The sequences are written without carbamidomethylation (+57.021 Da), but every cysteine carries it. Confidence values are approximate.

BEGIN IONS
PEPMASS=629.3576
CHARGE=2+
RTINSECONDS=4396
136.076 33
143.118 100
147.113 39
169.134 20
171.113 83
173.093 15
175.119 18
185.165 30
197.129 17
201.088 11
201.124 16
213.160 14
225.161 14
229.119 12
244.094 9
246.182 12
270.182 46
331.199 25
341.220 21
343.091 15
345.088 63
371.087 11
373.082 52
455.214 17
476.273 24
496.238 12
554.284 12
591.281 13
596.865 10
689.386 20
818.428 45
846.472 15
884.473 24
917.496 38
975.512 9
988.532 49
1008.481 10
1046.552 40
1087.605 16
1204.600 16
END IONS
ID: GIVAVENVTEVK
Confidence: very high
Formula: C55H96N14O19
Error: +2.4 ppm
Cleavages seen: 8 of 11
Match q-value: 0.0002
Source protein: Alpha-1,4 glucan phosphorylase (100144545, B2CMB5)
Position in protein: 17-28
Neutral mass: 1256.701 Da
Order taken from the database: G1-I2, N7-V8, T9-E10
Interpreted peaks: 143.118 a2 | 147.113 y1 | 171.113 b2 | 185.165 internal-IV-CO | 201.124 internal-VT | 213.160 internal-IV | 229.119 internal-VE | 244.094 internal-EN | 246.182 y2 | 270.182 b3 | 341.220 b4 | 476.273 y4 | 689.386 y6 | 818.428 y7 | 917.496 y8 | 988.532 y9 | 1087.605 y10

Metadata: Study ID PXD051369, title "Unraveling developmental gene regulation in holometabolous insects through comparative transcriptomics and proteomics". Sample: Bombyx mori. Sample conditions: material: whole animal; time: egg, freshly laid (white); stage: egg. Proteins were digested with trypsin. Spectra were acquired by HCD fragmentation; the instrument was Orbitrap Exploris 480.